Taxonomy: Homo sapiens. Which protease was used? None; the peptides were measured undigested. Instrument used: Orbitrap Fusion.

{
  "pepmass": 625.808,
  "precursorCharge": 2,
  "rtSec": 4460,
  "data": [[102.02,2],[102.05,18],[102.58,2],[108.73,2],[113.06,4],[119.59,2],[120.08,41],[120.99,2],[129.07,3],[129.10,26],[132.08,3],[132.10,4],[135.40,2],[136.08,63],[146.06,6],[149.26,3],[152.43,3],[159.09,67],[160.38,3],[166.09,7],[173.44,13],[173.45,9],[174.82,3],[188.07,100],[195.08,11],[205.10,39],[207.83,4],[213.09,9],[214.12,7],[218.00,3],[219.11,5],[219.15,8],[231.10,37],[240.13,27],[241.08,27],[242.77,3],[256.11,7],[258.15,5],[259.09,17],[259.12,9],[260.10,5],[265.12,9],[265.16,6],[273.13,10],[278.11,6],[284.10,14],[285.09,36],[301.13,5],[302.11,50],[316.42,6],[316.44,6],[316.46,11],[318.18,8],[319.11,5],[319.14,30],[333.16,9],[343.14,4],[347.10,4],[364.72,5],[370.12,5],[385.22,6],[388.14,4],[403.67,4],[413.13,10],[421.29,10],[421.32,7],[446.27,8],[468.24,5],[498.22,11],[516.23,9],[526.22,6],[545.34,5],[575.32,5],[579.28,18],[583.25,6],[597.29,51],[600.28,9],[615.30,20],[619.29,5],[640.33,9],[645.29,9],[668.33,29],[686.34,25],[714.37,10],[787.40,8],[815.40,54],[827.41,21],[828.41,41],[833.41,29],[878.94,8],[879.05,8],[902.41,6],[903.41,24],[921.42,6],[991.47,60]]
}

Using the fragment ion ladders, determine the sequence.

Since the precursor at m/z 625.808 has charge 2+, its neutral mass is 1249.601 Da.

With a proton (1.007) as the starting point, the b ladder from the N-terminus reads:
b2 259.09: +258.08 = maybe E + E
b3 388.14: +129.05 = E
b4 516.23: +128.09 = K
b5 615.30: +99.07 = V
b6 686.34: +71.04 = A
b7 833.41: +147.07 = F
Gap from the last b ion to MH+ - H2O: 399.19 = an unresolved gap

These steps get as far as [258.08 Da]EKVAF[399.19 Da], leaving the gaps open.

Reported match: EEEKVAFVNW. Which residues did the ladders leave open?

Gap 258.08 -> EE (258.085)
Gap 399.19 -> VNW (399.191)
Peptide mass: 1249.598 Da (calculated).

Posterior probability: 0.99
Fragment matches:
205.10,y(1)
319.14,y(2)
259.09,b(2)
388.14,b(3)
516.23,b(4)
615.30,b(5)
686.34,b(6)
833.41,b(7)
301.13,y(2)-H2O
302.11,y(2)-NH3
619.29,y(5)-NH3
241.08,b(2)-H2O
370.12,b(3)-H2O
498.22,b(4)-H2O
597.29,b(5)-H2O
668.33,b(6)-H2O
815.40,b(7)-H2O
102.05,a(1)
231.10,a(2)
214.12,internal VN
219.11,internal AF
240.13,internal EK-H2O
258.15,internal EK
318.18,internal VAF
120.08,imm. F
159.09,imm. W